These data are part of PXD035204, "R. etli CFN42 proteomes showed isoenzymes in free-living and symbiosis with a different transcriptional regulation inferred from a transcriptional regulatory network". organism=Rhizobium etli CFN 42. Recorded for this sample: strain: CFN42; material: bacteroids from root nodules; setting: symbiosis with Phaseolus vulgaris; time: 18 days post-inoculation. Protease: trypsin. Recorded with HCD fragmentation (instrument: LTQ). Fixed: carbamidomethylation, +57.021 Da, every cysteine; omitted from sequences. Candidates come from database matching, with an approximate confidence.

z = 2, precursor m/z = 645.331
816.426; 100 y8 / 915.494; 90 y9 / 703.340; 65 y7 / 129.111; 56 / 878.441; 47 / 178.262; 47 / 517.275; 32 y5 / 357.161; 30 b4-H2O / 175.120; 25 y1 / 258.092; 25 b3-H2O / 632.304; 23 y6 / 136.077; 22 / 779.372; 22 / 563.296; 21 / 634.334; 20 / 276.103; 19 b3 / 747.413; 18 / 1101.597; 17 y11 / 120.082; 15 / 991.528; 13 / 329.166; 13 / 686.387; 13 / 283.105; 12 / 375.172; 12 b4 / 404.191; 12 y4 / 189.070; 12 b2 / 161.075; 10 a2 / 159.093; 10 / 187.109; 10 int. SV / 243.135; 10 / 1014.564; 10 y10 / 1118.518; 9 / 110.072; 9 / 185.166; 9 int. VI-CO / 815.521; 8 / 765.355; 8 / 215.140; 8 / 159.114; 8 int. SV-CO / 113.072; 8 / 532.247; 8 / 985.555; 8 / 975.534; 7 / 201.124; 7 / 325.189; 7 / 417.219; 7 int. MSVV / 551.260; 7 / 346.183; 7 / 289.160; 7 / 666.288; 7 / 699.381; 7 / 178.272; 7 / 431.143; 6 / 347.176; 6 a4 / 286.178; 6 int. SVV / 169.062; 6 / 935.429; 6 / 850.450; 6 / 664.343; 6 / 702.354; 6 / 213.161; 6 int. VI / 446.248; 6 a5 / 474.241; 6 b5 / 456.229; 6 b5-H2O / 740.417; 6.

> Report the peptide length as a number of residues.
Residues: 13.

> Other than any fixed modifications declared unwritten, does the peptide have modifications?
No modification to report.

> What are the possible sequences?
GMSVVIADLGGDR - 0.99

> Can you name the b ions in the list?
b2, b3, b4 and b5.